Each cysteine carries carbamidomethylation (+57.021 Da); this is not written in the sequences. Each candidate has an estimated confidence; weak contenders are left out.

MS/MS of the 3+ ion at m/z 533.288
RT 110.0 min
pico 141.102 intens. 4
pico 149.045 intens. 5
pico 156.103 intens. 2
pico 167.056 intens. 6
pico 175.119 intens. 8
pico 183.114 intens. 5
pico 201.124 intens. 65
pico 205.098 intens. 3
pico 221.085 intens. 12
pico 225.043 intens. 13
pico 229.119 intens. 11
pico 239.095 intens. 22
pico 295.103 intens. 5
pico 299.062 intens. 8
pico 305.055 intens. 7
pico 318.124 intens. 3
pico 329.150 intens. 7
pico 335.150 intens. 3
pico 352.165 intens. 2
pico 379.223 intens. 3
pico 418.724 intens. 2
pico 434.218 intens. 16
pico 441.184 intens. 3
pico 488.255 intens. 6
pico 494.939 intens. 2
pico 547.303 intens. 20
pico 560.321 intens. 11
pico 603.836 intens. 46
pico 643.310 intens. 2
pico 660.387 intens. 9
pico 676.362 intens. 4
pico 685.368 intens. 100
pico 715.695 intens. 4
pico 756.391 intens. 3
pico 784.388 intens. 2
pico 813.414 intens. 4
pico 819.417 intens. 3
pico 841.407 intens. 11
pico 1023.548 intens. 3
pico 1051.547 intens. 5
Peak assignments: nothing assigned
Assignment: unassigned

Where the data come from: The sample analysed here came from Mus musculus. The sample: material: cerebrospinal fluid. The proteins underwent trypsin digestion. Setup: Q Exactive HF, HCD.